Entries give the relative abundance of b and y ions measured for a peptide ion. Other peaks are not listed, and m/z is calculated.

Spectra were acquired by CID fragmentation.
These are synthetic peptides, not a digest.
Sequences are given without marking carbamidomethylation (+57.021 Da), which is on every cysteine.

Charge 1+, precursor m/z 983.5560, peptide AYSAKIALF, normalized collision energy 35
393.1768: 20 <b4>
521.2719: 60 <b5>
591.3865: 20 <y5>
634.3559: 300 <b6>
662.4236: 20 <y6>
705.3930: 310 <b7>
749.4556: 20 <y7>
818.4771: 999 <b8>

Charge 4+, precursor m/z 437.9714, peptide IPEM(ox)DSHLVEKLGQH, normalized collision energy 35
156.0768: 10 <y1>
227.6241: 20 <y4++>
341.1568: 10 <y3>
383.2121: 230 <y10+++>
405.7271: 30 <y7++>
413.6736: 20 <b7++>
462.2691: 20 <y8++>
470.2157: 20 <b8++>
489.2500: 30 <b13+++>
513.5804: 60 <y13+++>
531.9362: 50 <b14+++>
545.9313: 999 <y14+++>
574.3146: 10 <y10++>
602.2490: 50 <b5>
648.3187: 20 <b11++>
705.3457: 10 <y12++>

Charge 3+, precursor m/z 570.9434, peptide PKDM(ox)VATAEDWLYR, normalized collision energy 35
175.1190: 133 <y1>
226.1550: 93 <b2>
244.6123: 53 <b4++>
294.1465: 27 <b5++>
319.1765: 67 <y4++>
329.6651: 93 <b6++>
338.1823: 999 <y2>
341.1819: 80 <b3>
376.6899: 133 <y5++>
380.1889: 133 <b7++>
415.7075: 253 <b8++>
441.2112: 107 <y6++>
451.2664: 666 <y3>
476.7298: 93 <y7++>
480.2288: 440 <b9++>
488.2173: 186 <b4>
527.2536: 346 <y8++>
537.7422: 666 <b10++>
562.7722: 200 <y9++>
587.2858: 120 <b5>
612.3064: 93 <y10++>
630.7819: 333 <b11++>
637.3456: 599 <y4>
658.3229: 280 <b6>
685.8241: 93 <y11++>
687.3239: 440 <b12++>
743.3376: 213 <y12++>
752.3726: 839 <y5>
759.3705: 266 <b7>
768.8556: 426 <b13++>
807.3851: 53 <y13++>
830.4077: 160 <b8>
881.4152: 599 <y6>
952.4523: 160 <y7>
959.4503: 67 <b9>
1053.5000: 200 <y8>
1074.4772: 93 <b10>

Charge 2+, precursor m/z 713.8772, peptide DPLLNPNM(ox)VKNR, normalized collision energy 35
289.1619: 20 <y2>
326.1711: 130 <b3>
417.2568: 20 <y3>
437.7318: 20 <y7++>
439.2551: 100 <b4>
494.7533: 40 <y8++>
516.3253: 20 <y4>
551.2953: 70 <y9++>
553.2980: 90 <b5>
607.8373: 80 <y10++>
650.3508: 10 <b6>
656.3637: 999 <y11++>
663.3607: 10 <y5>
777.4036: 10 <y6>
874.4564: 290 <y7>
988.4993: 260 <y8>
1101.5834: 50 <y9>
1252.6354: 10 <b11>

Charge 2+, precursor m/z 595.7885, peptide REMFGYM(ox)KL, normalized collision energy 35
260.1969: 50 <y2>
407.2323: 20 <y3>
417.1915: 30 <b3>
466.1937: 10 <b7++>
530.2411: 30 <b8++>
564.2599: 999 <b4>
621.2814: 40 <b5>
627.3171: 20 <y5>
774.3855: 20 <y6>
784.3447: 160 <b6>
931.3801: 290 <b7>
1059.4750: 20 <b8>